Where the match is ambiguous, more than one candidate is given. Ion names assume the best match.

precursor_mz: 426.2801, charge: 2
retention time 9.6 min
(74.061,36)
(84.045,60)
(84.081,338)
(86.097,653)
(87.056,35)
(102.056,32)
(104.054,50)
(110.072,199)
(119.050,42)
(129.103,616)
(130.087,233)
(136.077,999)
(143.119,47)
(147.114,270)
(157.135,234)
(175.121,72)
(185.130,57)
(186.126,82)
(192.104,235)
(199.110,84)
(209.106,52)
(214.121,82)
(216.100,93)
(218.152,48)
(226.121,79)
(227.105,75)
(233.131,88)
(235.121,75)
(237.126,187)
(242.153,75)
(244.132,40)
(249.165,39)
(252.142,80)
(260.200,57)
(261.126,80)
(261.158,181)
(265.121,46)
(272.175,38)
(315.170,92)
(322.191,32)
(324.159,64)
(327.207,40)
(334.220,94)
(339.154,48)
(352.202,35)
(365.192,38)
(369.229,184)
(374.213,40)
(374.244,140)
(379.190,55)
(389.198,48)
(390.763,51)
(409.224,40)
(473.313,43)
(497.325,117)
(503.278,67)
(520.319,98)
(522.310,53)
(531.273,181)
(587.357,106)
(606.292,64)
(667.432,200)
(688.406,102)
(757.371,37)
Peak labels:
175.121 → y1 +R
272.175 → y2 +P
369.229 → y3 +P
497.325 → y4 +K
249.165 → y4(2+)
667.432 → y6 +GI
334.220 → y6(2+)
390.763 → y7(2+) +I
185.130 → b2 +AI
242.153 → b3 +G
352.202 → y3-NH3
157.135 → a2
84.081 → imm(K-NH3)
86.097 → imm(L/I)
Leading candidate: AIGIKPPR
Certainty: 0.99
Alternative assignments: nothing close
Chemical formula: C39H70N12O9 | Theoretical neutral mass: 850.5389 Da | Precursor error: +7.9 ppm | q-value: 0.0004 | Precursor neutral mass: 850.546 Da | Residues the ladder does not order: none
Probably mixed in: YTNVLNK [z=2] - y1 147.114, y2 261.158, b2 265.121, y3 374.244, y4 473.313, y5 587.357, y6 688.406

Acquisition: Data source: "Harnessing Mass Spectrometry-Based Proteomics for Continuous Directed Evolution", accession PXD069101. The sample was prepared from Saccharomyces cerevisiae. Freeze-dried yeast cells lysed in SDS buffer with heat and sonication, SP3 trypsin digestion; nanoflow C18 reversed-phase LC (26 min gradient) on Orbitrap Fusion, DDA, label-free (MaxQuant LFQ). Peptides were generated by digestion with trypsin. Fragmented by HCD.